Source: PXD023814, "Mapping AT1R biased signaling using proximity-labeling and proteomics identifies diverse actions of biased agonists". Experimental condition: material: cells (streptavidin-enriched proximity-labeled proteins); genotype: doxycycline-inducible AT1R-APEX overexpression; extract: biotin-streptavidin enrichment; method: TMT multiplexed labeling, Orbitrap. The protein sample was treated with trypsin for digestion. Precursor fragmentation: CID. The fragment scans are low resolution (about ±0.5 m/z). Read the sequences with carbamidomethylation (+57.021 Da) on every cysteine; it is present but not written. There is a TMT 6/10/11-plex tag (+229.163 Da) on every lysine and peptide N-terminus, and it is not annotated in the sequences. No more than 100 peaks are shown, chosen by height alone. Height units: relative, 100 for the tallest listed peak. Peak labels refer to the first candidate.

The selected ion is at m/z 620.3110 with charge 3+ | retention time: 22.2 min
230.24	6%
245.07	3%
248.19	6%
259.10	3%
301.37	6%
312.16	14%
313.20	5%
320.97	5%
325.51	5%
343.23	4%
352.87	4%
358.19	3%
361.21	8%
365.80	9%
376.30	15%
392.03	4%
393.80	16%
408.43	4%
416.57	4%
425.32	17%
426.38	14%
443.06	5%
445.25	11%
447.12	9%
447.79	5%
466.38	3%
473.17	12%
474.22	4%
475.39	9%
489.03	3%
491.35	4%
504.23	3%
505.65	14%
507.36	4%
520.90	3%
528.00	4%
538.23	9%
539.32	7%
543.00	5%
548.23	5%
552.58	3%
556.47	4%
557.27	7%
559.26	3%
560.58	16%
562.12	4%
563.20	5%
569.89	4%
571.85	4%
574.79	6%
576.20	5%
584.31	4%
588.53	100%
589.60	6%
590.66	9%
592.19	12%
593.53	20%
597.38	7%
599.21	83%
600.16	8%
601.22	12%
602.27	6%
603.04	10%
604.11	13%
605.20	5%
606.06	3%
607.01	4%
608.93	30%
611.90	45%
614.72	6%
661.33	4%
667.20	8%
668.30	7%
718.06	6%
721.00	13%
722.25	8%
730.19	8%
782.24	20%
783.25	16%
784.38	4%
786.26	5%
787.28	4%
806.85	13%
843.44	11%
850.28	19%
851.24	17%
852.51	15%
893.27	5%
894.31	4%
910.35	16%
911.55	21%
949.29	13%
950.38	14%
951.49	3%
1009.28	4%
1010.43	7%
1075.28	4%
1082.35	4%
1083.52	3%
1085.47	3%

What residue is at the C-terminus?
Arginine (R).

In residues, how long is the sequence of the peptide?
The peptide is 13 residues long.

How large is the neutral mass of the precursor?
1857.911 Da [(m/z − 1.00728) × 3].

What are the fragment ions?
782.24,y6
850.28,b5
425.32,y3
910.35,y7
312.16,y2
505.65,y8^2
949.29,b6
592.19,b3
445.25,b2
538.23,y4
475.39,b6^2
667.20,y5
1009.28,y8

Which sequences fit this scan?
#1 SQM[Oxidation]EEVQDELIHR (0.99)

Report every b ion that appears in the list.
b2, b3, b5 and b6.

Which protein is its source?
Epidermal growth factor receptor kinase substrate 8 (EPS8, Q12929), residues 685 to 697.

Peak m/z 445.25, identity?
The m/z 445.25 peak is b2, meaning the first 2 residues (SQ), charge 1+.